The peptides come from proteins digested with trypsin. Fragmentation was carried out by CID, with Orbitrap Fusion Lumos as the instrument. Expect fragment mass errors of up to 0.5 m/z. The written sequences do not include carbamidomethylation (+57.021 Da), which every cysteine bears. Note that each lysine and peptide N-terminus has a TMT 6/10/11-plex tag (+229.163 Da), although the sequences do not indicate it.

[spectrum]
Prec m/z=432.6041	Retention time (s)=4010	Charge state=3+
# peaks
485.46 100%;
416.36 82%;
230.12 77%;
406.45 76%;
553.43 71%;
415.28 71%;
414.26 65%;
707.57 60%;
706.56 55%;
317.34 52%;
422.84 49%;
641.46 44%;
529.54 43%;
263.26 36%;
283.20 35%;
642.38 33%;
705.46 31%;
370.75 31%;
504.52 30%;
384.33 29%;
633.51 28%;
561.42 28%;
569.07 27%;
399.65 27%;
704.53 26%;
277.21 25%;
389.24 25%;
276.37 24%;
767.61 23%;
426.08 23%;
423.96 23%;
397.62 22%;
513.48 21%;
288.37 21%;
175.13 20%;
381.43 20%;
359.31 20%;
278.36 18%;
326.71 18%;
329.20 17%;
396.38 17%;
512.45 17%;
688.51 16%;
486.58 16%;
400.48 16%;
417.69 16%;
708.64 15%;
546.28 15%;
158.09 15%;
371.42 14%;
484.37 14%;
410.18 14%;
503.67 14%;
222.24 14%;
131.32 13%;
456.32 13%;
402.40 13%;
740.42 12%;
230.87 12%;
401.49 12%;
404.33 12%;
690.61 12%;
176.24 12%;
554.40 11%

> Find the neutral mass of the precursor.
1294.790 Da, from (m/z − 1.00728) × 3.

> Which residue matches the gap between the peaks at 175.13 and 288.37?
Gap 113.24: leucine or isoleucine (L/I), residue mass 113.08.

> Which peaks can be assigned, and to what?
y1+ +R = 175.13; y2+ +L = 288.37; y3+ +Q = 416.36; y4+ +L = 529.54; y5++ +Q = 329.20; y7++ +PG = 406.45; b2+ +AI = 414.26; b3+ +A = 485.46; b6+ +PGQ = 767.61; b6++ = 384.33; b9++ +LQL = 561.42; y4-NH3+ = 512.45; b2-H2O+ = 396.38; b3+ isotope = 486.58

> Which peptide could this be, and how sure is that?
#1 AIAPGQLQLR: 99%

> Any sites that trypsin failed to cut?
It has none.